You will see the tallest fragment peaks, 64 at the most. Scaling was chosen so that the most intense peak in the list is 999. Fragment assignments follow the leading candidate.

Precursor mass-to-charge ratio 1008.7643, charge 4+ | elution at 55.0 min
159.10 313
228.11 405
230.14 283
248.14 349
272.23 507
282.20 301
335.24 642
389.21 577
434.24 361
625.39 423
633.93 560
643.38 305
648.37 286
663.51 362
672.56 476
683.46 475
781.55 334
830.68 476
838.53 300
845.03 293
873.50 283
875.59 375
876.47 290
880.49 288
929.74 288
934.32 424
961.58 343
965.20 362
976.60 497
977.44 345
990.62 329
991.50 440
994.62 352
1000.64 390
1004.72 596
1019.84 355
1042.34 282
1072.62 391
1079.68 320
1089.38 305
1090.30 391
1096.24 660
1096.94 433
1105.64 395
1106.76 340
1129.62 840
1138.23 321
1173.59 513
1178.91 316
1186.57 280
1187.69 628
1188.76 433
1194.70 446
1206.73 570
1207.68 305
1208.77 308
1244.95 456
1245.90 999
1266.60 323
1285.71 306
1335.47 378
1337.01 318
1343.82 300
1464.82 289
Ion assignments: {"y2 +TK": 248.14, "y3 +S": 335.24, "y4 +V": 434.24, "y6 +LT": 648.37, "y9 +GAV": 875.59, "y10 +T": 976.60, "y11 +E": 1105.64, "y12 +T": 1206.73, "y13 +H": 1343.82, "y13^2+": 672.56, "y30^3+": 1042.34, "b6": 781.55, "b8 +QY": 1072.62, "b10 +GH": 1266.60, "b10^2+": 633.93, "b11^2+ +V": 683.46, "b12 +V": 1464.82, "b14^2+ +SH": 845.03, "b15^2+ +G": 873.50, "b17^2+ +LE": 994.62, "b20^2+ +TSV": 1138.23, "b21^2+ +V": 1187.69, "b27^3+": 1019.84, "b30^3+ +TGA": 1096.24, "y2-H2O": 230.14, "b2-H2O": 282.20, "a2": 272.23, "b22^2+ or y35^3+": 1244.95, "imm. W": 159.10, "y10 13C": 977.44, "y11 13C": 1106.76, "y12 13C": 1207.68}
Best hit: WLTDHQQYGHVVSHGLETSVVDLSHTETGAVLTVSTK (prob. 0.99)
Elemental formula: C177H275N49O59
Backbone bonds with an ion: 21 of 36
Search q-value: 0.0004
Precursor neutral mass: 4031.028 Da

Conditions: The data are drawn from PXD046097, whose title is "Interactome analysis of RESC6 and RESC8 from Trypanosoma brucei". Source species: Trypanosoma brucei. Sample conditions: strain: procyclic form 29-13; material: mitochondrial extract; extract: streptavidin pulldown of biotinylated proteins; genotype: RESC8-TurboID, RESC14 RNAi. Protein cleavage by trypsin. Precursors were fragmented using HCD; instrument: Orbitrap Fusion Lumos. Fragments were measured at unit resolution, so match them within 0.5 m/z.